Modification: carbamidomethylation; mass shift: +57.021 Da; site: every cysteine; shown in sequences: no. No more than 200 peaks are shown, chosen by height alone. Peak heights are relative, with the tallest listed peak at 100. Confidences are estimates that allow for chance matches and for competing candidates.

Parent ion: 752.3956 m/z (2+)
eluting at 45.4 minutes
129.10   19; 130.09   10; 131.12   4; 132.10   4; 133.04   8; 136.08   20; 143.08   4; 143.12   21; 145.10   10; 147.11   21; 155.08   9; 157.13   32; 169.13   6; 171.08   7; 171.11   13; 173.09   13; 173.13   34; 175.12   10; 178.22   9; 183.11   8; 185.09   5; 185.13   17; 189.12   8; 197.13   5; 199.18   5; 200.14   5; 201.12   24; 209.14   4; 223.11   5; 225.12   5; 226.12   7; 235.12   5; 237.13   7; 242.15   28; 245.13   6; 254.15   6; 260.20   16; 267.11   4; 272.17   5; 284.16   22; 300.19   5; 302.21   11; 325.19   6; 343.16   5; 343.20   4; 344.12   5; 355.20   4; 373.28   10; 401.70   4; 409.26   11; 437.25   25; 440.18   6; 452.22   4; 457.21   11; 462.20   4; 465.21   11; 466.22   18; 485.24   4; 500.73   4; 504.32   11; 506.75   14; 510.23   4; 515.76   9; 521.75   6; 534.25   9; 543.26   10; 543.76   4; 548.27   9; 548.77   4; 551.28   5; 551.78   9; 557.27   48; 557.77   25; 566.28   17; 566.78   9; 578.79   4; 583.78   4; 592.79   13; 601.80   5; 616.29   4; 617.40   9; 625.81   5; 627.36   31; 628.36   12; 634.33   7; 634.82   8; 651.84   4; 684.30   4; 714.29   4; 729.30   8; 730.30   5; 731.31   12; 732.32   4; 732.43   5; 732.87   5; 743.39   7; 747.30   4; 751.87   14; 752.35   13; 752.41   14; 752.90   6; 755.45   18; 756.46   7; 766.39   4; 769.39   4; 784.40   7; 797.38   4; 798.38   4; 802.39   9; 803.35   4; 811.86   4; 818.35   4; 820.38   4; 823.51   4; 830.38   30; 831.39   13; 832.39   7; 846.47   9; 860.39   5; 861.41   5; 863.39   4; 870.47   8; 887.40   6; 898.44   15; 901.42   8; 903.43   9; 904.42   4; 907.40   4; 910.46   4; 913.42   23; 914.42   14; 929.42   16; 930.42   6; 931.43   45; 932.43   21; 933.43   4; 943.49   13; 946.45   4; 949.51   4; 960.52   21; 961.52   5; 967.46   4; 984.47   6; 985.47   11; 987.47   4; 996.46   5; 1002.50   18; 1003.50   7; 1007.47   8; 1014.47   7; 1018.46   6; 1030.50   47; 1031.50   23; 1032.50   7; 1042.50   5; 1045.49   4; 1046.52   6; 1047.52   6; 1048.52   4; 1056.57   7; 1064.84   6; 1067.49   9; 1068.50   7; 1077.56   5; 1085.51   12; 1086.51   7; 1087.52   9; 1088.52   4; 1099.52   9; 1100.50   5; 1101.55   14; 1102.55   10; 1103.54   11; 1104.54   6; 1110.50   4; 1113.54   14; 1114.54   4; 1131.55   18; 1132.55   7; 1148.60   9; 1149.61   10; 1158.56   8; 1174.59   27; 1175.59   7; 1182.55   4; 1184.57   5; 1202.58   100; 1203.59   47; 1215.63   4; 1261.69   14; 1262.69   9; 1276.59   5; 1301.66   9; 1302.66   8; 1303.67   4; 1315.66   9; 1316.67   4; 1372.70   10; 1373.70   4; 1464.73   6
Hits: {"ALCDRDVTVTAIGI": "99%"}
PTMs: only the fixed ones; Chemical formula: C63H110N18O22S; Theoretical neutral mass: 1502.7763 Da; Mass error: +0.2 ppm; Intensity explained: 43%; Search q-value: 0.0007; Protein: Collagen alpha-2(VI) chain (COL6A2, P12110); Measured neutral mass: 1502.777 Da; Termini: one end was not made by the enzyme
Interpreted peaks: 132.10 [y1], 133.04 [Imm-C(cam)], 157.13 [a2], 171.11 [y2-H2O], 185.13 [b2], 189.12 [y2], 242.15 [int AIG], 300.19 [int VTV], 302.21 [y3], 343.20 [int TAIG], 457.21 [b8-H2O^2], 466.22 [b8^2], 506.75 [b9-H2O^2], 515.76 [b9^2], 557.27 [b10-H2O^2], 557.77 [b10-H2O^2+i], 566.28 [b10^2], 566.78 [b10^2+i], 592.79 [b11-H2O^2], 601.80 [b11^2], 616.29 [b5], 714.29 [b6-NH3], 731.31 [b6], 732.32 [b6+i], 743.39 [prec-H2O^2], 802.39 [a7], 830.38 [b7], 831.39 [b7+i], 832.39 [b7+2i], 903.43 [a8], 913.42 [b8-H2O], 914.42 [b8-H2O+i], 931.43 [b8], 932.43 [b8+i], 933.43 [b8+2i], 1002.50 [a9], 1003.50 [a9+i], 1030.50 [b9], 1031.50 [b9+i], 1113.54 [b10-H2O], 1114.54 [b10-H2O+i], 1131.55 [b10], 1132.55 [b10+i], 1174.59 [a11], 1175.59 [a11+i], 1184.57 [b11-H2O], 1202.58 [b11], 1203.59 [b11+i], 1301.66 [y12-H2O], 1302.66 [y12-H2O+i], 1303.67 [y12-H2O+2i], 1315.66 [b12], 1316.67 [b12+i], 1372.70 [b13], 1373.70 [b13+i]

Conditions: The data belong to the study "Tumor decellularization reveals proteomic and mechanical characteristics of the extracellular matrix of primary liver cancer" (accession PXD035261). Sample from Homo sapiens. Cleavage enzyme: trypsin. MS instrument: Orbitrap Fusion Lumos | fragmentation: HCD.